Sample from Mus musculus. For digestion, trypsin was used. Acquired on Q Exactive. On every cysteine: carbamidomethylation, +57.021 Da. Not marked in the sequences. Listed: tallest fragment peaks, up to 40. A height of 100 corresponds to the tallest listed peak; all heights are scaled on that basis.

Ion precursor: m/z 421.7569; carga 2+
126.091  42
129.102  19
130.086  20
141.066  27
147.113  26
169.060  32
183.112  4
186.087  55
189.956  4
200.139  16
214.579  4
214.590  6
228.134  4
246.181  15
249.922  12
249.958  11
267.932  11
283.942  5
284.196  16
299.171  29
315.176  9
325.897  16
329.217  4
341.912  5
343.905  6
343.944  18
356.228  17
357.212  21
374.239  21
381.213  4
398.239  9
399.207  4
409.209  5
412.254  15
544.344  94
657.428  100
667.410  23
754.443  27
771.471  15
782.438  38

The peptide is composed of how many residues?
7 amino acid residues.

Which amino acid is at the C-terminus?
K (lysine).

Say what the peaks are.
147.113 y1 +K | 246.181 y2 +V | 374.239 y3 +Q | 544.344 y4 +K(ac) | 657.428 y5 +L | 329.217 y5++ | 771.471 y6 +N | 186.087 b2 +AN | 299.171 b3 +L | 129.102 y1-H2O | 130.086 y1-NH3 | 356.228 y3-H2O | 357.212 y3-NH3 | 754.443 y6-NH3 | 169.060 b2-NH3 | 200.139 int(NL-CO) | 228.134 int(NL) | 284.196 int(LK(ac)) | 398.239 int(NLK(ac)) | 412.254 int(LK(ac)Q) | 126.091 immonium K(ac)-NH3

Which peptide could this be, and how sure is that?
ANLK(ac)QVK (very strong)

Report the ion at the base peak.
The signal at m/z 657.428 corresponds to y5, namely the last 5 residues (LKQVK), charge 1+.

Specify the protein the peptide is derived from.
Troponin I, fast skeletal muscle (Tnni2, P13412), residues 139 to 145.

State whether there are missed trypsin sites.
No, none.

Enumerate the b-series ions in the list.
b2 and b3.